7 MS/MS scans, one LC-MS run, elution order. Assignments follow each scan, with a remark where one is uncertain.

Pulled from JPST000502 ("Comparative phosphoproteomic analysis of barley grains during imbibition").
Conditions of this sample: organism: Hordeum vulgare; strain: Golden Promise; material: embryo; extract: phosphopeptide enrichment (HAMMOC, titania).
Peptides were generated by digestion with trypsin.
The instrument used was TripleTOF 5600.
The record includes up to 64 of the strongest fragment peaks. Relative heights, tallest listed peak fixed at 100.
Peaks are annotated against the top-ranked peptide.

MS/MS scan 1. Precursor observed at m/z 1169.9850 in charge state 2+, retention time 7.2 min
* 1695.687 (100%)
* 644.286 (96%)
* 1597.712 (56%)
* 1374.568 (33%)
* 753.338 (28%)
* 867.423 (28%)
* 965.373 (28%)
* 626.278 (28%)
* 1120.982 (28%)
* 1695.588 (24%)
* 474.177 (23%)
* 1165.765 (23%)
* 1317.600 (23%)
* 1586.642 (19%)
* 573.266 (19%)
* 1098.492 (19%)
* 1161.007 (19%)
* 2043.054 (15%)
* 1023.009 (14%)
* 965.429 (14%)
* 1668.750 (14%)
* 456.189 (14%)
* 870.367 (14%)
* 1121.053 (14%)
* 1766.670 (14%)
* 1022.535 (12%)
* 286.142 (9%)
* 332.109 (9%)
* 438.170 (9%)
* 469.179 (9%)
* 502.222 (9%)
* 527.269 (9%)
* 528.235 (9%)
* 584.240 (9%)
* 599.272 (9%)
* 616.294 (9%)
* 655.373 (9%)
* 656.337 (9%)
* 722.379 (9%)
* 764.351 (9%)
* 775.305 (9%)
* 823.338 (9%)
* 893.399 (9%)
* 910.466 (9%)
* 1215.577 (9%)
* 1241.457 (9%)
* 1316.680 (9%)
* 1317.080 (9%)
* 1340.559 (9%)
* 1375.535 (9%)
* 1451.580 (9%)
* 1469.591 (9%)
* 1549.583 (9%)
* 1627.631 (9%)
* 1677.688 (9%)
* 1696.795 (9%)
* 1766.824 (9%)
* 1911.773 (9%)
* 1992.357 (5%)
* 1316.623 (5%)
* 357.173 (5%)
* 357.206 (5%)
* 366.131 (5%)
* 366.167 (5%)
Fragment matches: 1241.457: y10, 1340.559: y11, 1469.591: y12, 1695.687: y14, 474.177: b5, 644.286: b7, 870.367: b9, 1098.492: b11, 1374.568: b13, 1586.642: b15, 867.423: y8-H3PO4, 1451.580: y12-H2O, 1597.712: y14-H3PO4, 1677.688: y14-H2O, 1668.750: y15-H3PO4, 626.278: b7-H2O, 616.294: a7, 1120.982: precursor-H3PO4++, 332.109: int. ESD
Putative peptide: AAESDVAPEEVEM[Oxidation]PDPVS[Phospho]ENK 90%
Bond coverage: 7 of 20 | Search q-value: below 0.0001

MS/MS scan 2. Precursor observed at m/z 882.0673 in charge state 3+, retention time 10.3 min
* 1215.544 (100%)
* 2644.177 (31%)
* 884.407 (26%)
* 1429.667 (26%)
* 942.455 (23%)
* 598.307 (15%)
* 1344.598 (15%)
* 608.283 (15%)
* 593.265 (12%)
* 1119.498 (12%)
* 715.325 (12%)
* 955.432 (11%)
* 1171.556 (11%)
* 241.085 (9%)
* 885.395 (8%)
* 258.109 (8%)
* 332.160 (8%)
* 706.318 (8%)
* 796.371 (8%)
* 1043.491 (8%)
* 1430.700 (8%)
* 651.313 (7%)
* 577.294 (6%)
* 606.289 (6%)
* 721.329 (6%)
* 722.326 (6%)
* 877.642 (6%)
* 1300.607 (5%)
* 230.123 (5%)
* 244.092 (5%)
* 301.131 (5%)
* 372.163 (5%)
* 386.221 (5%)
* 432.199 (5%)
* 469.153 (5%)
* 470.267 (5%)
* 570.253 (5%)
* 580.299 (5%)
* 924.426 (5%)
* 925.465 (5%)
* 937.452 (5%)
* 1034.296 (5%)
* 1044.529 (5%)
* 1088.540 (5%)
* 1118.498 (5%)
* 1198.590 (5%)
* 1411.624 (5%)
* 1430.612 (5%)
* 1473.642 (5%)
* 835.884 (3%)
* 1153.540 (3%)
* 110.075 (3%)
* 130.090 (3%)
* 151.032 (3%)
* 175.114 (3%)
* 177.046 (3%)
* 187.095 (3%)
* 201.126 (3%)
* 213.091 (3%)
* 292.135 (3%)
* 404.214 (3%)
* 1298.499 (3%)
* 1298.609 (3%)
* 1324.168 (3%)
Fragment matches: 721.329: y6, 884.407: y7, 955.432: y8, 1118.498: y9, 1215.544: y10, 608.283: y10++, 1344.598: y11, 1473.642: y12, 470.267: b5, 942.455: b9, 1043.491: b10, 1171.556: b11, 1300.607: b12, 1429.667: b13, 580.299: b6-H2O, 796.371: b8-NH3, 924.426: b9-H2O, 1153.540: b11-H2O, 1411.624: b13-H2O, 201.126: int. SL, 244.092: int. QD, 258.109: int. QE, 332.160: int. PYA
Putative peptide: TPASLQSQETQEEPYAYQDETTK 90%
Bond coverage: 10 of 22 | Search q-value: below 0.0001

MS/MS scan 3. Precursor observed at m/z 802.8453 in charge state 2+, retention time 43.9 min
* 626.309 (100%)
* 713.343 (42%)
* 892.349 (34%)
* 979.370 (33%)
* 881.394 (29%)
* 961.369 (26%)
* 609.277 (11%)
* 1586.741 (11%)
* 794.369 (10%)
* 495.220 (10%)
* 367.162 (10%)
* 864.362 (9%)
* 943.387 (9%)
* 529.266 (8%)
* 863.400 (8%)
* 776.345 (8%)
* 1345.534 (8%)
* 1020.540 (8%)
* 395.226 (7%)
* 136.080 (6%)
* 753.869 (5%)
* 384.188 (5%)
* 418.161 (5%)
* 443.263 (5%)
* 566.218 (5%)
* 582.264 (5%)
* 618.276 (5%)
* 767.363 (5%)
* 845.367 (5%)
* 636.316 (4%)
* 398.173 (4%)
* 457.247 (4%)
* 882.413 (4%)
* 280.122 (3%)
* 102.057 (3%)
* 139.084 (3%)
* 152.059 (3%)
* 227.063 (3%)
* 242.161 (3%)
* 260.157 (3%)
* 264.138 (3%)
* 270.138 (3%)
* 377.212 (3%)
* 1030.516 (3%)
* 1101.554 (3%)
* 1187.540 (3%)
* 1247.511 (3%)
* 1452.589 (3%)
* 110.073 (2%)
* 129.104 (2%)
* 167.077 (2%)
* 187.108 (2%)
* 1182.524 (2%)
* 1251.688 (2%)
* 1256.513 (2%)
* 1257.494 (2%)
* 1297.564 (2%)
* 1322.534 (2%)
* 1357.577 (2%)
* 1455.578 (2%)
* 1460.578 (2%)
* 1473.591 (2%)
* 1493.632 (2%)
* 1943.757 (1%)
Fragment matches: 260.157: y2, 529.266: y5, 626.309: y6, 713.343: y7, 1020.540: y10, 1187.540: y11, 418.161: b5, 892.349: b9, 979.370: b10, 1345.534: b14, 1473.591: b15, 609.277: y6-NH3, 794.369: b9-H3PO4, 881.394: b10-H3PO4, 961.369: b10-H2O, 1455.578: b15-H2O, 753.869: precursor-H3PO4++, 367.162: int. PPGD, 495.220: int. PPGDQ
Putative peptide: TGSGDS[Phospho]PPISPPGDQI 90%
Bond coverage: 7 of 15 | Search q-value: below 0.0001

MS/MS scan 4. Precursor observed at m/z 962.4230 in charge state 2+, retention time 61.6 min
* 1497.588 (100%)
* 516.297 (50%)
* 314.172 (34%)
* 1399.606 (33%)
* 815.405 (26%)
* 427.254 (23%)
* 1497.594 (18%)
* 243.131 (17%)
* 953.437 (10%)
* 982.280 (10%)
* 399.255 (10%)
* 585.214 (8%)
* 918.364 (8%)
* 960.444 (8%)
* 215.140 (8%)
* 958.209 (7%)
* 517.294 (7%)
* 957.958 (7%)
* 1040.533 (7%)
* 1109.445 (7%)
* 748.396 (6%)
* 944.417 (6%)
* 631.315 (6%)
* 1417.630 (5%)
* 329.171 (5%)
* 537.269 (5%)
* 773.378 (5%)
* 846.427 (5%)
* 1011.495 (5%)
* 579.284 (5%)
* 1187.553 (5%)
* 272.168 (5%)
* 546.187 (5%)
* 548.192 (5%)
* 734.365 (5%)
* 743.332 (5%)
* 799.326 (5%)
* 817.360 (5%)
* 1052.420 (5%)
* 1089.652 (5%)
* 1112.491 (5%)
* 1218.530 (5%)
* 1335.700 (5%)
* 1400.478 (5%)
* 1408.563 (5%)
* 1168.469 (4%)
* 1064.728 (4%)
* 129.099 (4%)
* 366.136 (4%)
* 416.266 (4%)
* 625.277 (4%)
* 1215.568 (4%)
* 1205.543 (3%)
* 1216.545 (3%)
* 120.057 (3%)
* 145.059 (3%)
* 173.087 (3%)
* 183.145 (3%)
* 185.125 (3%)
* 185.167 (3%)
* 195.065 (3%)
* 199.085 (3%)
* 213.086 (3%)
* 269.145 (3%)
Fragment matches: 272.168: y2, 516.297: y4, 631.315: y5, 815.405: y7, 1497.588: y13, 243.131: b2, 314.172: b3, 427.254: b4, 1109.445: b10, 1408.563: b13, 1187.553: y11-H3PO4, 1399.606: y13-H3PO4, 215.140: a2, 213.086: int. PD
Putative peptide: LEAIPDSSES[Phospho]PSDPFPR 65%; alternatively LEAIPDS[Phospho]SESPSDPFPR 20%; alternatively LEAIPDSS[Phospho]ESPSDPFPR 15%

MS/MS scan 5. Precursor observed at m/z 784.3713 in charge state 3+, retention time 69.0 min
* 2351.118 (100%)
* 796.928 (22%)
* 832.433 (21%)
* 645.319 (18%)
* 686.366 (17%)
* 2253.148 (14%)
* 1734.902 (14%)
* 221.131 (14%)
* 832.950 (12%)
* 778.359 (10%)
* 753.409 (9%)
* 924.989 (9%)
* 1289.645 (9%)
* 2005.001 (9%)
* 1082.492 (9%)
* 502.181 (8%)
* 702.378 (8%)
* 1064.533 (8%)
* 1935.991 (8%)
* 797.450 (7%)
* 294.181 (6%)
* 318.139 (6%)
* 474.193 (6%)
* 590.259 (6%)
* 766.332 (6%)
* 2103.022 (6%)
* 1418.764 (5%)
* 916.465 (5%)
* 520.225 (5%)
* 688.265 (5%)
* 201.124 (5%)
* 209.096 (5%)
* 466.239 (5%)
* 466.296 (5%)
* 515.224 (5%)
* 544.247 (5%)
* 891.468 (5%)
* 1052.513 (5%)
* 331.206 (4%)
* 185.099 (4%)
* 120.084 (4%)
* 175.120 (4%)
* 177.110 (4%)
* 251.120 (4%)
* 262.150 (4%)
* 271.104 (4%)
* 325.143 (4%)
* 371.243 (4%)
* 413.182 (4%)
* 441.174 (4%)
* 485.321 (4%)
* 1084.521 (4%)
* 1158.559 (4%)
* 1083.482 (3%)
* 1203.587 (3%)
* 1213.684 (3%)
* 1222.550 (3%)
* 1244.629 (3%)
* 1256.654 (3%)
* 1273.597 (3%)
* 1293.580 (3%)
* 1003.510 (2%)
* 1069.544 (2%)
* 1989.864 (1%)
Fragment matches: 175.120: y1, 1418.764: y13, 753.409: y14++, 796.928: y15++, 832.433: y16++, 1734.902: y17, 924.989: y18++, 1935.991: y19, 1213.684: y11-NH3, 916.465: y18-NH3++, 2005.001: y20-H2O, 1003.510: y20-NH3++, 318.139: b3-H3PO4, 590.259: b6-H3PO4, 778.359: precursor-H2O+++, 2351.118: precursor
Putative peptide: T[Phospho]FSSNAASSSTSSARPLPSLFR 55%; alternatively TFS[Phospho]SNAASSSTSSARPLPSLFR 25%; alternatively TFSS[Phospho]NAASSSTSSARPLPSLFR 5%

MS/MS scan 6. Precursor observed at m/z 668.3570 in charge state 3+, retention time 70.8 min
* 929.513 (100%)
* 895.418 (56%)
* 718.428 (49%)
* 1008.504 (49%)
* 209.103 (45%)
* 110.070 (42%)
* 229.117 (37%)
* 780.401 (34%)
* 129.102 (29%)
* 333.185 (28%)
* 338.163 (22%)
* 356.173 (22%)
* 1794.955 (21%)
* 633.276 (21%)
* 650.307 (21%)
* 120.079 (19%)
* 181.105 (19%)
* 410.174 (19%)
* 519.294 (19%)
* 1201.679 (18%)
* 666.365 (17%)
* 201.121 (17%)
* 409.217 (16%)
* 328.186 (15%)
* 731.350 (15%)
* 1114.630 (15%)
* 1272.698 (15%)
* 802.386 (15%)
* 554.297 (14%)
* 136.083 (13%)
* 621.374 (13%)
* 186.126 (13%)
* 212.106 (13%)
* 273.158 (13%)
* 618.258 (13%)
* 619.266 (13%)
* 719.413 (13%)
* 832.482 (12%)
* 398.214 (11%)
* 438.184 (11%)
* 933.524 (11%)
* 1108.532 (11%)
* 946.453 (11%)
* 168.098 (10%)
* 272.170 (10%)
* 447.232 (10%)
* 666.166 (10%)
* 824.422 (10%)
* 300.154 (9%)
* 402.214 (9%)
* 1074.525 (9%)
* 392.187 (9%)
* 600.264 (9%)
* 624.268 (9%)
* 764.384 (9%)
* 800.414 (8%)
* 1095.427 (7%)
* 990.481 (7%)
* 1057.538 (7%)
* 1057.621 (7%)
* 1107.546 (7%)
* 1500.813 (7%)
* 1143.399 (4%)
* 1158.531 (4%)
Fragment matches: 409.217: y3, 621.374: y5, 718.428: y6, 832.482: y7, 929.513: y8, 1057.621: y9, 1114.630: y10, 1201.679: y11, 1272.698: y12, 1500.813: y14, 1794.955: y16, 209.103: b2, 356.173: b3, 618.258: b5, 731.350: b6, 802.386: b7, 946.453: b9, 1074.525: b10, 392.187: y3-NH3, 338.163: b3-H2O, 600.264: b5-H2O, 824.422: b16-H2O++, 181.105: a2, 201.121: int. DL-CO, 229.117: int. DL, 300.154: int. DLA, 110.070: imm(H), 120.079: imm(F)
Putative peptide: HAFFDLASGKPNPLVAYR 99%
Bond coverage: 13 of 17 | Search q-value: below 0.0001

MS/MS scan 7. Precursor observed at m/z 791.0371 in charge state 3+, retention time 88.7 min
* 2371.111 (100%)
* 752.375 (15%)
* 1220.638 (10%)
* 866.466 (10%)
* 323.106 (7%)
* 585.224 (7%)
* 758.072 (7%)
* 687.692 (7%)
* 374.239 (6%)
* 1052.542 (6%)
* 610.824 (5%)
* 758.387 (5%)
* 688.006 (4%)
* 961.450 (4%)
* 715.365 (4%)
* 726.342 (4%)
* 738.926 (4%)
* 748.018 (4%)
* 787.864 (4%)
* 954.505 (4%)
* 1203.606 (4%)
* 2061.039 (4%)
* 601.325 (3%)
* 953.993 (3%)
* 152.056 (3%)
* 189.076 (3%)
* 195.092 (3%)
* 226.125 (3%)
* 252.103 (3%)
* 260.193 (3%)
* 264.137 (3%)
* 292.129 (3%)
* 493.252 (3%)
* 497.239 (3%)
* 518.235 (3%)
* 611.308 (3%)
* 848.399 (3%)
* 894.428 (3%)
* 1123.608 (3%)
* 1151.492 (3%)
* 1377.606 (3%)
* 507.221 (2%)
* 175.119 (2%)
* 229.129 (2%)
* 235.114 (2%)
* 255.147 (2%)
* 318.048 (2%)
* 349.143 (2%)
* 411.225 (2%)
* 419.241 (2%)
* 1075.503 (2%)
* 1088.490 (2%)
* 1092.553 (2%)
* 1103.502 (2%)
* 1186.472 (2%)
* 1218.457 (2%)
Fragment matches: 260.193: y2, 374.239: y3, 1052.542: y11, 1123.608: y12, 1220.638: y13, 610.824: y13++, 738.926: y15++, 953.993: y19++, 2061.039: y21, 748.018: y22+++, 1203.606: y13-NH3, 758.387: precursor-H3PO4+++
Putative peptide: [Acetyl]-ST[Phospho]PGGEEDKKPAGEGGGAHINLK 55%; alternatively [Acetyl]-S[Phospho]TPGGEEDKKPAGEGGGAHINLK 35%